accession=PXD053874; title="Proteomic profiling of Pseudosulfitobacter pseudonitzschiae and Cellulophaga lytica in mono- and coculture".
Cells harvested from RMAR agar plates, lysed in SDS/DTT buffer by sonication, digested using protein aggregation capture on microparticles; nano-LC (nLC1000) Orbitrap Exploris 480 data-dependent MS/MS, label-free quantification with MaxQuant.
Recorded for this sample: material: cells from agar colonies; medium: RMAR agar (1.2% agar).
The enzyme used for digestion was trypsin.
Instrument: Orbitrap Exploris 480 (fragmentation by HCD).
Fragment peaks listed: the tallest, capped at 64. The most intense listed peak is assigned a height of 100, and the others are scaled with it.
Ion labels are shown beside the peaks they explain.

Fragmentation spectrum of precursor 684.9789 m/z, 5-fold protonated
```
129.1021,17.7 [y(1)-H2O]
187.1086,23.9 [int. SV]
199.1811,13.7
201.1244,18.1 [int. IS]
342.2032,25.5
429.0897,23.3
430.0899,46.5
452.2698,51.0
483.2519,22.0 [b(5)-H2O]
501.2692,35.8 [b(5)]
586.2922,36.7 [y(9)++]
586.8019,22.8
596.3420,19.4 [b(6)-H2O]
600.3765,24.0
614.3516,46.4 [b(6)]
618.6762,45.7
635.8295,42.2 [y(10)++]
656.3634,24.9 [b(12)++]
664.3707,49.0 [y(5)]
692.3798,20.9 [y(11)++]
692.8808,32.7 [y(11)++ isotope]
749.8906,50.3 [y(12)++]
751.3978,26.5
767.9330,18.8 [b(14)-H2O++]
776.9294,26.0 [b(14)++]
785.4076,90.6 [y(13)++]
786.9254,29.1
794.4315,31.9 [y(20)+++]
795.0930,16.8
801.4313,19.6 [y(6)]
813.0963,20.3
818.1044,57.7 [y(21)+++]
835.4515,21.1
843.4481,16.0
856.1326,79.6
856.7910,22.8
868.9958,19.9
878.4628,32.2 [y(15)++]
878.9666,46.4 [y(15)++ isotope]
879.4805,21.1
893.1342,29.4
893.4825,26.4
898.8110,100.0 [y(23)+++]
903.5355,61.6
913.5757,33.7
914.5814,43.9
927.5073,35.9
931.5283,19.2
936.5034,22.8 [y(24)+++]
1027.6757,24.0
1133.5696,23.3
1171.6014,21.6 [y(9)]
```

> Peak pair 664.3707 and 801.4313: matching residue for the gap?
The gap comes to 137.0606. The residue that fits is histidine (H), residue mass 137.0589.

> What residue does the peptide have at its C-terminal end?
Lysine, symbol K.

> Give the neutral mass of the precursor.
Neutral mass: 3419.858 Da; formula: (m/z − 1.00728) × 5.

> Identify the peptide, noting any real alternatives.
LTGTQIIELADRLQISVADLVNQQHPEYKK
Est. probability: 99%

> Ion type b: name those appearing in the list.
b5, b6, b12 and b14.

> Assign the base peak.
At m/z 898.8110: y(23)+++, corresponding to the last 23 residues (ELADRLQISVADLVNQQHPEYKK), charge 3+.